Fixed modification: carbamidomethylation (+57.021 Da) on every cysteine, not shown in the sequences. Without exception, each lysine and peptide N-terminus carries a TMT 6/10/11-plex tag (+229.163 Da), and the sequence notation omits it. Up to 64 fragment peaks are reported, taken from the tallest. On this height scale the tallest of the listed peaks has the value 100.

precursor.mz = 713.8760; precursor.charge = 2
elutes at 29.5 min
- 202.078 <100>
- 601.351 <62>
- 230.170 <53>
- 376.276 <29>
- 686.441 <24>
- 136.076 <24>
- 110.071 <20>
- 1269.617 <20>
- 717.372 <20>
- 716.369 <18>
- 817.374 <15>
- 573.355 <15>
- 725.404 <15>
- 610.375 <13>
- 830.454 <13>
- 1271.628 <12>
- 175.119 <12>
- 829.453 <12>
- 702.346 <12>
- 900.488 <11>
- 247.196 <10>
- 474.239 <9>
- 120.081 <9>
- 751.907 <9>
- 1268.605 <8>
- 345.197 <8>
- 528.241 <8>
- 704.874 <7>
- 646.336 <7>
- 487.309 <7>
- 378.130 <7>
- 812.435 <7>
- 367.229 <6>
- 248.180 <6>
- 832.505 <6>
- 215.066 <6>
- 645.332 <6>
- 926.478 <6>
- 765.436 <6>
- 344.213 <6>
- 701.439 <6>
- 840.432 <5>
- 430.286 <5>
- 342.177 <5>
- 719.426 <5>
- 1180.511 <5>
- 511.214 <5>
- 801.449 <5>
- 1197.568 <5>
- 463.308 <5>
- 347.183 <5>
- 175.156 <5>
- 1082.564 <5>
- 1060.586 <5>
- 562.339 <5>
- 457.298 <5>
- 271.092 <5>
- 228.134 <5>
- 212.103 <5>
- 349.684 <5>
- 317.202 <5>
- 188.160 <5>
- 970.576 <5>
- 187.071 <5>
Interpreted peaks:
* 120.081 = immonium F
* 230.170 = tag ion
* 317.202 = a1
* 345.197 = b1
* 376.276 = y1
* 463.308 = y2
* 474.239 = b2
* 610.375 = y3
* 702.346 = b4
* 704.874 = p-H2O 2+
* 725.404 = y4
* 817.374 = b5
* 840.432 = y5
* 1082.564 = y7
Interpretation: DELDDFSK
Confidence in the match: 99%
Other possibilities: none
Mods: only the fixed ones
Calculated mass: 1425.7393 Da
Precursor error: -1.3 ppm
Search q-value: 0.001
Residues the ladder does not order: none

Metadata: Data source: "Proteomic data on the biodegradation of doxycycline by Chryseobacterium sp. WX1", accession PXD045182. The sample derives from Chryseobacterium sp. P567. Cells lysed in 8 M urea/1% SDS with sonication, BCA quantified, reduced, alkylated, digested; peptides TMT-labelled, pooled, fractionated by high-pH C18 UPLC; fractions analysed on Orbitrap Exploris 480. Experimental condition: strain: WX1; material: cells; time: 24 h; medium: doxycycline degradation medium. For digestion, trypsin was used. Note that the data were acquired on Orbitrap Exploris 480 with HCD fragmentation.